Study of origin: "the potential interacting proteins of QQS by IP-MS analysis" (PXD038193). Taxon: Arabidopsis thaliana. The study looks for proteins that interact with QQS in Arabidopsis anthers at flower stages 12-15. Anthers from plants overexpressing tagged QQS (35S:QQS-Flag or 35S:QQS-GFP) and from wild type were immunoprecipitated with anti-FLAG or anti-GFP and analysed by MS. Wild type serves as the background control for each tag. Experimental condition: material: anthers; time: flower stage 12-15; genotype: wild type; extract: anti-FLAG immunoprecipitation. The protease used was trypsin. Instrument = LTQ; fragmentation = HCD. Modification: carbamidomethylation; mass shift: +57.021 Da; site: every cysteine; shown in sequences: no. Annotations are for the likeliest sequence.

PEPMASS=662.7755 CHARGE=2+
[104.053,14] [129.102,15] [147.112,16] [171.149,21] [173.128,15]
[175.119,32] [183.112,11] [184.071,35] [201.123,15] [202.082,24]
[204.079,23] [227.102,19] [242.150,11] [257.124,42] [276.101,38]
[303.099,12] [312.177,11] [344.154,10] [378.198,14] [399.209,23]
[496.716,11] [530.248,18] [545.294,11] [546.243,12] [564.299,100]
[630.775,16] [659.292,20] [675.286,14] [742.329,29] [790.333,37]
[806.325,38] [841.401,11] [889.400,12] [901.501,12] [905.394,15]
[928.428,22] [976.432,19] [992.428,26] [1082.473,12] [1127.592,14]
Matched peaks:
175.119 → y(1)
312.177 → y(2)
399.209 → y(3)
530.248 → y(4)
659.292 → y(5)
806.325 → y(6)
905.394 → y(7)
992.428 → y(8)
496.716 → y(8)²⁺
202.082 → b(3)
742.329 → y(6)-CH4SO
841.401 → y(7)-CH4SO
928.428 → y(8)-CH4SO
184.071 → b(3)-H2O
630.775 → precursor-CH4SO²⁺
276.101 → SGM internal
104.053 → immonium M
Peptide matches:
#1 GSGMSVM(+15.99)EMSHR | 0.60
#2 GSGMSVMEM(+15.99)SHR | 0.40